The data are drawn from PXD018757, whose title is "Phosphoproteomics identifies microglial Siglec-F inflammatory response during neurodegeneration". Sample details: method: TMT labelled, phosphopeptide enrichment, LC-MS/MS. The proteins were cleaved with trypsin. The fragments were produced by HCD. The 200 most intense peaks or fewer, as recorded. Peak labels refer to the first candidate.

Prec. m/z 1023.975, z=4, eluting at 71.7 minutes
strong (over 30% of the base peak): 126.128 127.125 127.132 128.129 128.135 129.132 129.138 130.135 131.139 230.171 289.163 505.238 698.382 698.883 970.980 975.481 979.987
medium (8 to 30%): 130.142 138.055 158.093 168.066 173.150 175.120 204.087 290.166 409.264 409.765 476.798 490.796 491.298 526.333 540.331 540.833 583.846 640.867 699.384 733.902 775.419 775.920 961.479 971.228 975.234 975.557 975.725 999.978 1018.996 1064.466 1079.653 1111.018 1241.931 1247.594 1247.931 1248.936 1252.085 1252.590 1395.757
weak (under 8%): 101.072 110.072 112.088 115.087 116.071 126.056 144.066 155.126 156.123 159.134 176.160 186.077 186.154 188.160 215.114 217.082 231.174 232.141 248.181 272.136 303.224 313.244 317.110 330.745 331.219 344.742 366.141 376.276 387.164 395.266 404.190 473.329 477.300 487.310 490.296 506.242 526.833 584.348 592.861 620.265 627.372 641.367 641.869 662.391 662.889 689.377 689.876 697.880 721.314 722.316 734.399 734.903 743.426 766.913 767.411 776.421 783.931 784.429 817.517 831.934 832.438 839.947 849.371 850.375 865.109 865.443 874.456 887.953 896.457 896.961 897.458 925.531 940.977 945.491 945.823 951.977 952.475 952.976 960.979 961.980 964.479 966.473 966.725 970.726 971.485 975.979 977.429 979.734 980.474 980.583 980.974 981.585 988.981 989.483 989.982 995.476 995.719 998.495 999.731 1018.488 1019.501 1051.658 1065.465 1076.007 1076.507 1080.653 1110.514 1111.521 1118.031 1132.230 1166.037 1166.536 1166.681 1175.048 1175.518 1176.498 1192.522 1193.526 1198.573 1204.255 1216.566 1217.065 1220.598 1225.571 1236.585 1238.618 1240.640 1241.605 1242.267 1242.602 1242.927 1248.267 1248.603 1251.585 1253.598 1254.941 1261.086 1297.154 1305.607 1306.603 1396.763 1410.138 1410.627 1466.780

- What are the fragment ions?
  175.120 is y1, 232.141 is y2, 289.163 is y3, 404.190 is y4, 505.238 is y5, 620.265 is y6, 721.314 is y7, 849.371 is y8, 977.429 is y9, 1064.466 is y10, 1192.522 is y11, 1305.607 is y12, 831.934 is y13²⁺, 896.457 is y14²⁺, 960.979 is y15²⁺, 1018.488 is y16²⁺, 1076.007 is y17²⁺, 331.219 is b1, 344.742 is b2²⁺, 817.517 is b3, 409.264 is b3²⁺, 980.583 is b4, 490.796 is b4²⁺, 1079.653 is b5, 540.331 is b5²⁺, 1166.681 is b6, 583.846 is b6²⁺, 640.867 is b7²⁺, 1395.757 is b8, 698.382 is b8²⁺, 1466.780 is b9, 733.902 is b9²⁺, 158.093 is y1-NH3, 215.114 is y2-NH3, 272.136 is y3-NH3, 387.164 is y4-NH3, 887.953 is y14-NH3²⁺, 951.977 is y15-H2O²⁺, 1110.514 is y18-H3PO4²⁺, 689.377 is b8-H2O²⁺, 775.419 is b10-H3PO4²⁺, 303.224 is a1, 1051.658 is a5, 217.082 is internal-TD, 317.110 is internal-SND, 487.310 is internal-K(tmt)E, 101.072 is imm(Q), 112.088 is imm(R-NH3), 230.171 is intact tag, 126.128 is tag reporter, 127.125 is tag reporter, 127.132 is tag reporter, 128.129 is tag reporter, 128.135 is tag reporter, 129.132 is tag reporter, 129.138 is tag reporter, 130.135 is tag reporter, 130.142 is tag reporter, 131.139 is tag reporter, 231.174 is intact tag+i, 290.166 is y3+i, 409.765 is b3²⁺+i, 491.298 is b4²⁺+i, 506.242 is y5+i, 540.833 is b5²⁺+i, 584.348 is b6²⁺+i, 641.367 is b7²⁺+i, 641.869 is b7²⁺+2i, 689.876 is b8-H2O²⁺+i, 698.883 is b8²⁺+i, 699.384 is b8²⁺+2i, 722.316 is y7+i, 734.399 is b9²⁺+i, 734.903 is b9²⁺+2i, 775.920 is b10-H3PO4²⁺+i, 776.421 is b10-H3PO4²⁺+2i, 832.438 is y13²⁺+i, 850.375 is y8+i, 896.961 is y14²⁺+i, 897.458 is y14²⁺+2i, 952.475 is y15-H2O²⁺+i, 952.976 is y15-H2O²⁺+2i, 961.479 is y15²⁺+i, 961.980 is y15²⁺+2i, 981.585 is b4+i, 1018.996 is y16²⁺+i, 1019.501 is y16²⁺+2i, 1065.465 is y10+i, 1076.507 is y17²⁺+i, 1080.653 is b5+i, 1111.018 is y18-H3PO4²⁺+i, 1111.521 is y18-H3PO4²⁺+2i, 1193.526 is y11+i, 1306.603 is y12+i, 1396.763 is b8+i

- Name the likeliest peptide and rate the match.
  #1 (tmt)-TK(tmt)EYVSNDAT(ph)QS(ph)DDEEK(tmt)LQSQQTDTDGGR [99%]

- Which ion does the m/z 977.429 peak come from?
  The peak at m/z 977.429 is assigned to y9, which represents the last 9 residues (QQTDTDGGR), charge 1+.

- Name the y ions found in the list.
  y1, y2, y3, y4, y5, y6, y7, y8, y9, y10, y11, y12, y13, y14, y15, y16 and y17.

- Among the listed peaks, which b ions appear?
  b1, b2, b3, b4, b5, b6, b7, b8 and b9.

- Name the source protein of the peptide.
  WD repeat-containing protein 44 (Wdr44, Q6NVE8), residues 394 to 422.